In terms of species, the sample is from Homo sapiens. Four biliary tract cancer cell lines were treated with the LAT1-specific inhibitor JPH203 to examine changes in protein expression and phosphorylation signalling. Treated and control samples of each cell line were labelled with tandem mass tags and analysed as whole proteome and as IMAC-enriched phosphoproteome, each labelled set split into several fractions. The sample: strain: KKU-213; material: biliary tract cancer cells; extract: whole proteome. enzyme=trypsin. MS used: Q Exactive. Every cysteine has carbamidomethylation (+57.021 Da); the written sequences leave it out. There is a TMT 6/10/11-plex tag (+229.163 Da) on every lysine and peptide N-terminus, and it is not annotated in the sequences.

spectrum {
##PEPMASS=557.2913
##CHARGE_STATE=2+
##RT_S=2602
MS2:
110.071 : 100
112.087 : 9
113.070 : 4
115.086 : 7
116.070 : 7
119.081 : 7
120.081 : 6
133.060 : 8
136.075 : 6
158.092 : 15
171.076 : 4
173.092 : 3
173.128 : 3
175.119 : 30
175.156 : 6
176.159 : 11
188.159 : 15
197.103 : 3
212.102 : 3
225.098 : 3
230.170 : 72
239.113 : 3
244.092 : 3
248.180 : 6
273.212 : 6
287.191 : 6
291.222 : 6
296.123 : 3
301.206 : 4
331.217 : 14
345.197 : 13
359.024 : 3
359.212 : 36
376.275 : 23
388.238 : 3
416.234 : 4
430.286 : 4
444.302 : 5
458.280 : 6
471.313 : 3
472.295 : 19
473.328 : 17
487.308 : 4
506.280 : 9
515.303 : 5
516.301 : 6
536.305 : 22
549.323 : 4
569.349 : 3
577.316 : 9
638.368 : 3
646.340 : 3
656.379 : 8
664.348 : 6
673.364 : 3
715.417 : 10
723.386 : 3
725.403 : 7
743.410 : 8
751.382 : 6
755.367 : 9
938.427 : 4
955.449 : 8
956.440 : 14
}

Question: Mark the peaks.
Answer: 175.119 [y1], 755.367 [y7], 359.212 [b1], 506.280 [b2], 577.316 [b3], 664.348 [b4], 751.382 [b5], 158.092 [y1-NH3], 646.340 [b4-H2O], 331.217 [a1], 549.323 [a3], 723.386 [a5], 112.087 [immonium R-NH3], 120.081 [immonium F], 230.170 [tag ion]

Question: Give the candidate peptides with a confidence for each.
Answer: EFASSSTR
Assignment confidence: very strong, 99%

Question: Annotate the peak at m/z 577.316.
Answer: The ion observed at m/z 577.316 is b3. It represents the first 3 residues (EFA), charge 1+.